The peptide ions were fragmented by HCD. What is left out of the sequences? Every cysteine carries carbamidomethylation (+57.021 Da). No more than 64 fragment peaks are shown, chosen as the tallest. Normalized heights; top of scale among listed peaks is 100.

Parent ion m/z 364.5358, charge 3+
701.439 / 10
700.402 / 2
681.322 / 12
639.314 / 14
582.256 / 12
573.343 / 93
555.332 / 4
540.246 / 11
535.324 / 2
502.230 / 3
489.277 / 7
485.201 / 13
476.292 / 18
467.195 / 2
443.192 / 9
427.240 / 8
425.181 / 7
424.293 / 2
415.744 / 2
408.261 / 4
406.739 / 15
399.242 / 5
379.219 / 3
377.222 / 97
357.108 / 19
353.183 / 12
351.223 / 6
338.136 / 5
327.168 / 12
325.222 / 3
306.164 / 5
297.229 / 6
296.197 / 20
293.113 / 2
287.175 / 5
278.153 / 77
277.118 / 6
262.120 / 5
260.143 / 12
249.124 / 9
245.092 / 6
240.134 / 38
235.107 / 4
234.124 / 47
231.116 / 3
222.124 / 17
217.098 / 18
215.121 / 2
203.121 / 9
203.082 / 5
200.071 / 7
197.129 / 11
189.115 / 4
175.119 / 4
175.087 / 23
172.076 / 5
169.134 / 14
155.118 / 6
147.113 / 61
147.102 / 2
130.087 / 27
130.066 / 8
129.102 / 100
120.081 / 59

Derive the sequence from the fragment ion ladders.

The precursor ion at m/z 364.5358 carries charge 3+, so its neutral mass is 1090.586 Da.

We read the y series from the C-terminus, starting from water plus a proton (19.018):
y1 147.113: +128.095 = K
y2 278.153: +131.040 = M
y3 377.222: +99.069 = V
y4 476.292: +99.070 = V
y5 573.343: +97.051 = P
y6 701.439: +128.096 = K
From the final y ion to the whole peptide (MH+): 390.15 = a gap, left open

That gives <390.15>KPVVMK; these steps do not settle the rest.

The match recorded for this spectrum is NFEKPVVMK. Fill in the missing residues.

390.15 Da is NFE, whose residues add up to 390.154.
Calculated mass 1090.585 Da; observed 1090.586 Da.

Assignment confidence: secure, 99%
Peak identities: 120.08 imm F | 129.10 y1-H2O | 130.09 y1-NH3 | 147.11 y1 | 169.13 internal PV-CO | 189.12 y3^2 | 197.13 internal PV | 203.12 internal VM-CO | 231.12 internal VM | 234.12 a2 | 245.09 b2-NH3 | 249.12 internal FE-CO | 260.14 y2-H2O | 262.12 b2 | 277.12 internal FE | 278.15 y2 | 287.18 y5^2 | 296.20 internal PVV | 325.22 internal KPV | 351.22 y6^2 | 377.22 y3 | 406.74 y7-H2O^2 | 415.74 y7^2 | 424.29 internal KPVV | 427.24 internal PVVM | 476.29 y4 | 489.28 y8^2 | 502.23 b4-NH3 | 573.34 y5 | 701.44 y6